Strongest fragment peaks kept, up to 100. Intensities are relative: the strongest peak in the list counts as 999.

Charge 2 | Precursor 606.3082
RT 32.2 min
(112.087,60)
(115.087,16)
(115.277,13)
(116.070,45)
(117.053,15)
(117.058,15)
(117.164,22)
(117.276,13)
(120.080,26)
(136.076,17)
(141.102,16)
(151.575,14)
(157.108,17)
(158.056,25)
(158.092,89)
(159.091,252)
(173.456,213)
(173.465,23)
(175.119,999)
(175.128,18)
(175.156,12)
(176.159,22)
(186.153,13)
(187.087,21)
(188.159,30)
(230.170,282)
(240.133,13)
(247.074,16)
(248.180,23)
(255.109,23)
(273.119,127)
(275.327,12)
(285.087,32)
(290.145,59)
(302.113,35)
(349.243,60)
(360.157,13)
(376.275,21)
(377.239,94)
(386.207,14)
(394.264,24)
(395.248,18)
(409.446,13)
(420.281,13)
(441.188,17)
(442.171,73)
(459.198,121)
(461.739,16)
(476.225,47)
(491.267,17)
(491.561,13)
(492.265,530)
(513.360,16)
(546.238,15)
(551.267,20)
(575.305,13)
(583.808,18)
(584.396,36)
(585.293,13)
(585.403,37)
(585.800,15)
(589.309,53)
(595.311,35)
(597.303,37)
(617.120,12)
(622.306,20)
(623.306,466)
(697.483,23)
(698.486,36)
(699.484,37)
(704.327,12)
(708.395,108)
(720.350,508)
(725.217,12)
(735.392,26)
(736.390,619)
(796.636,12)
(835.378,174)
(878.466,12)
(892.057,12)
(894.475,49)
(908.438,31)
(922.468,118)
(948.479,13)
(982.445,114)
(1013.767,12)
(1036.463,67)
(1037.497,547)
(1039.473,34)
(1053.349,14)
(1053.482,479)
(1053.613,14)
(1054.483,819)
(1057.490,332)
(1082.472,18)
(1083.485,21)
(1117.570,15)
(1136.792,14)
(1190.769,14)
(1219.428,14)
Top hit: (tmt)-FDMIWDR [99%]
Modifications: a TMT 6/10/11-plex tag on the N-terminus; Elemental formula: C53[13C]4H83N12[15N]O14S; Explained intensity: 63%; Cleavages seen: 6 of 6; Protein match: Thiopurine S-methyltransferase (TPMT, P51580); Residues: 146-152; Protein's organism: Homo sapiens; Residues whose order the peaks leave open: none
Peak assignments:
* 175.119 = y1
* 736.390 = b4
* 1037.497 = b6
* 492.265 = b2
* 720.350 = y5
* 623.306 = b3
* 230.170 = cleaved tag
* 159.091 = immonium W
* 835.378 = y6
* 273.119 = y2-NH3
* 459.198 = y3-NH3
* 922.468 = b5
* 708.395 = a4
* 377.239 = b1
* 158.092 = y1-NH3
* 112.087 = immonium R-NH3
* 349.243 = a1
* 290.145 = y2
* 589.309 = y4
* 894.475 = a5
* 476.225 = y3
* 597.303 = precursor-H2O 2+
* 595.311 = a3
* 302.113 = int WD
* 120.080 = immonium F
* 157.108 = y1-H2O
* 247.074 = int DM
* 546.238 = int DMIW
* 360.157 = int DMI

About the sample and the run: Organism: Homo sapiens. enzyme=trypsin. Instrument used: Orbitrap Fusion. Fragmentation used: HCD.